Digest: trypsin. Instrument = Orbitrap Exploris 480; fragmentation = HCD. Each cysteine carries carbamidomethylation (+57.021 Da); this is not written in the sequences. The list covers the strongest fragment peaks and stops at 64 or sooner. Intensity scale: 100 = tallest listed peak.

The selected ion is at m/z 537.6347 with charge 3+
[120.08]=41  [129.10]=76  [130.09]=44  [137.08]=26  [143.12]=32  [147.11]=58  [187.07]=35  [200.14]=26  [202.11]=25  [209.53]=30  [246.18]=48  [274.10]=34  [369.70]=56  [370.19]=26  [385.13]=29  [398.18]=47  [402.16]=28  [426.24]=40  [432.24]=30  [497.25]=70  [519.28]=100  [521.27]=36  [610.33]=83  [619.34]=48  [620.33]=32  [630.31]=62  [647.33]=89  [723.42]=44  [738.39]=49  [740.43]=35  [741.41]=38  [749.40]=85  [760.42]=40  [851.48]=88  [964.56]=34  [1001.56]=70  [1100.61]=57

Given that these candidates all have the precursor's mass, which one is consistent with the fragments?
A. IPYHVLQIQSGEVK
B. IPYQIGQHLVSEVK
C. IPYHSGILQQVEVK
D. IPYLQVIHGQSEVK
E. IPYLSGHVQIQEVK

Best fit: A
Totals of matched b and y ions: 15 for A, 4 for B, 5 for C, 6 for D and 4 for E.

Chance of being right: 0.99
Labelled peaks: {"147.11": "y1+", "246.18": "y2+", "432.24": "y4+", "519.28": "y5+", "647.33": "y6+", "760.42": "y7+", "1001.56": "y9+", "1100.61": "y10+", "619.34": "y11++", "749.40": "y13++", "610.33": "b5+", "723.42": "b6+", "851.48": "b7+", "426.24": "b7++", "964.56": "b8+", "129.10": "y1-H2O+", "130.09": "y1-NH3+", "630.31": "y6-NH3+", "187.07": "int. GE", "274.10": "int. SGE", "398.18": "int. PYH", "402.16": "int. QSGE", "497.25": "int. PYHV", "738.39": "int. PYHVLQ"}